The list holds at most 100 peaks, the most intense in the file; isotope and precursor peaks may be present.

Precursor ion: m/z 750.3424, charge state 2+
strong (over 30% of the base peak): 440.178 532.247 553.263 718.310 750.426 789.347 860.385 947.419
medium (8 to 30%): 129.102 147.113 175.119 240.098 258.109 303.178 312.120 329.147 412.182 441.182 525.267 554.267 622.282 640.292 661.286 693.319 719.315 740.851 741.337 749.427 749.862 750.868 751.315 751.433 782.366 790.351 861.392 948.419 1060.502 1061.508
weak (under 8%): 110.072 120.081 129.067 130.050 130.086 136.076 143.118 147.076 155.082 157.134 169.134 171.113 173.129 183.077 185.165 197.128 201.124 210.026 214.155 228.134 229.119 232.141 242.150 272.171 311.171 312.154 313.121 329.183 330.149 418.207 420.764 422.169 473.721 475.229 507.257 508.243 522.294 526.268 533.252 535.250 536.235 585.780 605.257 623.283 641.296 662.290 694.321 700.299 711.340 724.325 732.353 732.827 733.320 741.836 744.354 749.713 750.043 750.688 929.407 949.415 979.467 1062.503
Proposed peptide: (-17.03)-QAEQLSAAGEGGDAGR
How sure: 0.99
Modifications: cyclisation to pyroglutamate on the N-terminus
Calculated mass: 1498.6648 Da
Protein: RNA-binding protein PNO1 (PNO1, Q9NRX1)
Position in protein: 31-46
Measured neutral mass: 1498.670 Da
Order not fixed by the main ion series: Q1-A2
Interpreted peaks: 947.419: y11; 440.178: b4; 718.310: y8; 789.347: y9; 553.263: b5; 860.385: y10; 532.247: y6; 948.419: y11 M+1; 622.282: b6-H2O; 1060.502: y12; 312.120: b3; 693.319: b7-H2O; 258.109: internal EQ; 719.315: y8 M+1; 329.147: internal AEQ; 861.392: y10 M+1; 640.292: b6; 240.098: internal EQ-H2O; 790.351: y9 M+1; 303.178: y3; 441.182: b4 M+1; 554.267: b5 M+1; 661.286: y7; 175.119: y1; 741.337: precursor-H2O++; 525.267: a5; 782.366: b8; 412.182: a4; 1061.508: y12 M+1; 623.283: b6-H2O M+1; 232.141: y2; 533.252: y6 M+1; 422.169: b4-H2O; 741.836: precursor-H2O++ M+1; 929.407: y11-H2O; 242.150: internal QL; 475.229: y5; 183.077: b2; 155.082: a2; 585.780: y13-H2O++; 694.321: b7-H2O M+1; 949.415: y11 M+2; 201.124: internal LS; 536.235: b5-NH3; 418.207: y4; 641.296: b6 M+1; 173.129: internal LS-CO; 129.067: internal AG; 313.121: b3 M+1; 700.299: y8-H2O; 535.250: b5-H2O; 214.155: internal QL-CO; 330.149: internal AEQ M+1; 1062.503: y12 M+2; 662.290: y7 M+1; 329.183: internal QLS; 526.268: a5 M+1; 311.171: internal QLS-H2O; 711.340: b7

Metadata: The sample originates from Homo sapiens. Sample conditions: material: glioblastoma cell line cells. The method of fragmentation was HCD.